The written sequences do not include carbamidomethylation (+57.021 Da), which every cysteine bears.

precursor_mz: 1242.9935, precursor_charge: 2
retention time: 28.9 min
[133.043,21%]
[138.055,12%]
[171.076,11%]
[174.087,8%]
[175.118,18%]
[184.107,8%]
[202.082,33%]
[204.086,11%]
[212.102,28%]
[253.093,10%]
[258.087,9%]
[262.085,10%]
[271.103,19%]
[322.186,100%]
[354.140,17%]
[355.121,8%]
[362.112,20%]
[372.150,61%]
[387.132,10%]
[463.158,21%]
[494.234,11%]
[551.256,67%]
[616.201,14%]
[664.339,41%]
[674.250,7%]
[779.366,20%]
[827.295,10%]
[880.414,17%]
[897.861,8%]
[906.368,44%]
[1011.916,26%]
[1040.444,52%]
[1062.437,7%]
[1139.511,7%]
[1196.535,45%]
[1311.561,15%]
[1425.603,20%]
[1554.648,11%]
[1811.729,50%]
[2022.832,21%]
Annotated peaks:
ion	m/z
y1+ +R	175.12
y2+ +F	322.19
y4+ +GD	494.23
y5+ +G	551.26
y6+ +I	664.34
y7+ +D	779.37
y8+ +T	880.41
y9+ +C	1040.44
y10+ +V	1139.51
y11+ +G	1196.54
y12+ +D	1311.56
y13+ +N	1425.60
y14+ +E	1554.65
y16+ +PC	1811.73
y16++	906.37
y18+ +PN	2022.83
y18++	1011.92
y19++ +T	1062.44
b2+ +NS	202.08
b3+ +C	362.11
b4+ +T	463.16
b6+ +PN	674.25
y16-NH3++	897.86
a2+	174.09
int PN-CO	184.11
int PN	212.10
int CT	262.09
int PCE	387.13
int PCEND	616.20
Imm-C(cam)	133.04
Candidate: NSCTPNPCENDGVCTDIGGDFR 99%
Mods: only the fixed ones | Chemical formula: C97H149N31O40S3 | Calculated mass: 2483.9740 Da | Explained intensity: 82% | Species: Homo sapiens | Observed mass: 2483.972 Da

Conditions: In terms of species, the sample is from Homo sapiens. Conditions of this sample: material: urine; clinical group: healthy; extract: protein fraction (ultrafiltration retentate, digested); fraction: fraction 3-5; method: LC-MS/MS, Q Exactive. Spectra were acquired by HCD fragmentation.